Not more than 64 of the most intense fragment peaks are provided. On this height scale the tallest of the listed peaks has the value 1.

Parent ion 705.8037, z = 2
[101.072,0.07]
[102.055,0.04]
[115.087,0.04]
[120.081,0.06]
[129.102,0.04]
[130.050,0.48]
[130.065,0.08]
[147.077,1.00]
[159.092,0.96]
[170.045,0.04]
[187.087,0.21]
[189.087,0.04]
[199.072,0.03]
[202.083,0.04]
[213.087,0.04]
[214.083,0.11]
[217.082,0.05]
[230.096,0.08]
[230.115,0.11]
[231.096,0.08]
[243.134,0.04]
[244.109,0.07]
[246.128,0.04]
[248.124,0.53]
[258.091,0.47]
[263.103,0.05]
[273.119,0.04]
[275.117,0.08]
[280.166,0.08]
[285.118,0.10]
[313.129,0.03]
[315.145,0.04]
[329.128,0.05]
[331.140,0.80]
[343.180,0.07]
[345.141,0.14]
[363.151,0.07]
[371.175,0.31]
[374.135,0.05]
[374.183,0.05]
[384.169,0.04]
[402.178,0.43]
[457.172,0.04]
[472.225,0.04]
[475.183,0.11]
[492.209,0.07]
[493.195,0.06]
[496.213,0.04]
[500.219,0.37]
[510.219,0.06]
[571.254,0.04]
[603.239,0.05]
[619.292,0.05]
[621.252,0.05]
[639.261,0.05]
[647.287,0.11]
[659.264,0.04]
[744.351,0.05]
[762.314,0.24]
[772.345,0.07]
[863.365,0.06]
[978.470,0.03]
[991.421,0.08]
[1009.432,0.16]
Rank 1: SGWAPC(cam)IEFDTQ (confidence 99%)
Modified residues: carbamidomethylation on C6
Formula: C62H87N15O21S
Cleavages seen: 8 of 11
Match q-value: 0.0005
Neutral mass: 1409.593 Da
Assigned peaks:
[101.072,0.07] "immonium Q"
[102.055,0.04] "immonium E"
[115.087,0.04] "?"
[120.081,0.06] "immonium F"
[129.102,0.04] "?"
[130.050,0.48] "y1-NH3"
[130.065,0.08] "?"
[147.077,1.00] "y1"
[159.092,0.96] "immonium W"
[170.045,0.04] "?"
[187.087,0.21] "?"
[189.087,0.04] "internal DT-CO"
[199.072,0.03] "internal DT-H2O"
[202.083,0.04] "?"
[213.087,0.04] "?"
[214.083,0.11] "?"
[217.082,0.05] "internal DT"
[230.096,0.08] "internal PC(cam)-CO"
[230.115,0.11] "y2-H2O"
[231.096,0.08] "y2-NH3"
[243.134,0.04] "internal IE"
[244.109,0.07] "internal GW"
[246.128,0.04] "?"
[248.124,0.53] "y2"
[258.091,0.47] "internal PC(cam)"
[263.103,0.05] "internal FD"
[273.119,0.04] "?"
[275.117,0.08] "?"
[280.166,0.08] "?"
[285.118,0.10] "?"
[313.129,0.03] "b3-H2O"
[315.145,0.04] "internal GWA"
[329.128,0.05] "internal APC(cam)"
[331.140,0.80] "b3"
[343.180,0.07] "?"
[345.141,0.14] "y3-H2O"
[363.151,0.07] "y3"
[371.175,0.31] "internal PC(cam)I"
[374.135,0.05] "?"
[374.183,0.05] "a4"
[384.169,0.04] "b4-H2O"
[402.178,0.43] "b4"
[457.172,0.04] "?"
[472.225,0.04] "?"
[475.183,0.11] "?"
[492.209,0.07] "y4-H2O"
[493.195,0.06] "y4-NH3"
[496.213,0.04] "?"
[500.219,0.37] "internal PC(cam)IE"
[510.219,0.06] "y4"
[571.254,0.04] "?"
[603.239,0.05] "?"
[619.292,0.05] "?"
[621.252,0.05] "y5-H2O"
[639.261,0.05] "y5"
[647.287,0.11] "internal PC(cam)IEF"
[659.264,0.04] "b6"
[744.351,0.05] "a7"
[762.314,0.24] "internal PC(cam)IEFD"
[772.345,0.07] "b7"
[863.365,0.06] "?"
[978.470,0.03] "?"
[991.421,0.08] "y8-H2O"
[1009.432,0.16] "y8"

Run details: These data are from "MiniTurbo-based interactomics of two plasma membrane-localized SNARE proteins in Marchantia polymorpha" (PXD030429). The specimen is from Marchantia polymorpha. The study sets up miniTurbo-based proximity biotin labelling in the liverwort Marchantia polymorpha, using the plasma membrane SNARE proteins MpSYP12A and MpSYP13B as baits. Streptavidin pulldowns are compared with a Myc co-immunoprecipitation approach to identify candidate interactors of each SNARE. Proteins were proteolysed with trypsin. These are HCD spectra acquired on Q Exactive.